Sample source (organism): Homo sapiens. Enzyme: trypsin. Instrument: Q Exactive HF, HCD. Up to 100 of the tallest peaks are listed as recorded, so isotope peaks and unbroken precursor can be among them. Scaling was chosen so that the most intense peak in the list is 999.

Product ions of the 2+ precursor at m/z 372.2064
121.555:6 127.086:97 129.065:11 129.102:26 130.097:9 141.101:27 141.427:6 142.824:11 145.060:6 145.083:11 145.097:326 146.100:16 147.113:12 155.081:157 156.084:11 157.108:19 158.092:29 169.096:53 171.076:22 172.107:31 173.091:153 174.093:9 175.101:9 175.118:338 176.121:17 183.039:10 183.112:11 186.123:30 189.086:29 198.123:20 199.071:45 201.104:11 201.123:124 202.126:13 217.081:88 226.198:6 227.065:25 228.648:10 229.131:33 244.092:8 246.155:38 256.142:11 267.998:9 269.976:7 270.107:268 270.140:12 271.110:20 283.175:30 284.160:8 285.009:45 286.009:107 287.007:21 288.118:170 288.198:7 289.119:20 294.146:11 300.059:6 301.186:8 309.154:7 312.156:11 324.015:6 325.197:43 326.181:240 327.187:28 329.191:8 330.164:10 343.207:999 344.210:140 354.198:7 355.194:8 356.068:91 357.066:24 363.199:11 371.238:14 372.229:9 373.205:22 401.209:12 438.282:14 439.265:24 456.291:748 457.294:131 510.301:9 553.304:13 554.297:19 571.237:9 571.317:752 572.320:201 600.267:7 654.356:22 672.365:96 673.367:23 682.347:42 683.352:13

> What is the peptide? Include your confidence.
ATS(fo)IPAR - very likely, 90%

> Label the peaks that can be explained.
| m/z | ion |
|---|---|
| 141.101 | internal PA-CO |
| 145.097 | a2 |
| 146.100 | a2 isotope |
| 155.081 | b2-H2O |
| 156.084 | b2-H2O isotope |
| 157.108 | y1-H2O |
| 158.092 | y1-NH3 |
| 169.096 | internal PA |
| 173.091 | b2 |
| 174.093 | b2 isotope |
| 175.118 | y1 |
| 176.121 | y1 isotope |
| 189.086 | internal TS(fo)-CO |
| 199.071 | internal TS(fo)-H2O |
| 217.081 | internal TS(fo) |
| 228.648 | y4^2+ |
| 229.131 | y2-NH3 |
| 246.155 | y2 |
| 270.107 | b3-H2O |
| 271.110 | b3-H2O isotope |
| 288.118 | b3 |
| 289.119 | b3 isotope |
| 312.156 | internal TS(fo)I-H2O |
| 325.197 | y3-H2O |
| 326.181 | y3-NH3 |
| 327.187 | y3-NH3 isotope |
| 330.164 | internal TS(fo)I |
| 343.207 | y3 |
| 344.210 | y3 isotope |
| 363.199 | precursor-H2O^2+ |
| 438.282 | y4-H2O |
| 439.265 | y4-NH3 |
| 456.291 | y4 |
| 457.294 | y4 isotope |
| 553.304 | y5-H2O |
| 571.317 | y5 |
| 572.320 | y5 isotope |
| 654.356 | y6-H2O |
| 672.365 | y6 |
| 673.367 | y6 isotope |

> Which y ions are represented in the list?
y1, y2, y3, y4, y5 and y6.

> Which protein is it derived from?
Probable non-functional immunoglobulin kappa variable 3-7 (IGKV3-7, A0A075B6H7), residues 76 to 82.

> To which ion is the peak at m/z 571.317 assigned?
m/z 571.317 is y5: the last 5 residues (SIPAR), charge 1+.

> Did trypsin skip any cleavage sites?
Count: 0.